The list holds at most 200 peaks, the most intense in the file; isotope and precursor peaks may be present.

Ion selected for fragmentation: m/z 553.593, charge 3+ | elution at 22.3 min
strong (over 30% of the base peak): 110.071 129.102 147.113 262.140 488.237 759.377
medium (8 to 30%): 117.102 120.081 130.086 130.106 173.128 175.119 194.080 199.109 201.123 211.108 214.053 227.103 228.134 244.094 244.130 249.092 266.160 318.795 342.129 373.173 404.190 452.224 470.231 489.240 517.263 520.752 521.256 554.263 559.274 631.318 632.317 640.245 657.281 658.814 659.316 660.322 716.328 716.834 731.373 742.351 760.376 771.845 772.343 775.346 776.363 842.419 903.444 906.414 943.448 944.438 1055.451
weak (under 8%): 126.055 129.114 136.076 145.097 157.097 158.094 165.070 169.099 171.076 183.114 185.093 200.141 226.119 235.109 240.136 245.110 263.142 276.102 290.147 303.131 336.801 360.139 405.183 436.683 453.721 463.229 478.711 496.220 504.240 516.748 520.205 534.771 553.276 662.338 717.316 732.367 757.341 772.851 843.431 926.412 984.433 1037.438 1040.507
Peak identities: 147.113 -> y1, 262.140 -> y2, 488.237 -> y4, 559.274 -> y5, 660.322 -> y6, 775.346 -> y7, 903.444 -> y8, 452.224 -> y8^2+, 1040.507 -> y9, 520.752 -> y9^2+, 658.814 -> y11^2+, 716.328 -> y12^2+, 228.134 -> b2, 129.102 -> y1-H2O, 130.086 -> y1-NH3, 244.130 -> y2-H2O, 245.110 -> y2-NH3, 373.173 -> y3-H2O, 470.231 -> y4-H2O, 757.341 -> y7-H2O, 771.845 -> y13-NH3^2+, 211.108 -> b2-NH3, 200.141 -> a2, 342.129 -> int. PED, 520.205 -> int. QDFE, 110.071 -> Imm-H, 120.081 -> Imm-F, 130.106 -> y1-H2O iso1, 263.142 -> y2 iso1, 489.240 -> y4 iso1, 521.256 -> y9^2+ iso1, 659.316 -> y11^2+ iso1, 716.834 -> y12^2+ iso1, 772.343 -> y13-NH3^2+ iso1, 772.851 -> y13-NH3^2+ iso2
Match: VQDFEHKDTAPEDK
P(correct): 99%
Mods: none
Formula: C71H107N19O27
Bond coverage: 10 of 13
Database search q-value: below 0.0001
Protein: Microtubule associated protein 1A (MAP1A, G1SNP7)
Likely also present: VTM[Oxidation]QNLNDR [z=2] - 175.119 -> y1, 201.123 -> b2, 290.147 -> y2, 404.190 -> y3, 631.318 -> y5, 759.377 -> y6, 906.414 -> y7

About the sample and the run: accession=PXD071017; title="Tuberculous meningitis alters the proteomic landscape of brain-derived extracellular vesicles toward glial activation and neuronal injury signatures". The sample comes from Oryctolagus cuniculus. Sample details: material: brain-derived extracellular vesicles. Digested with trypsin. Acquisition instrument: Orbitrap Exploris 240.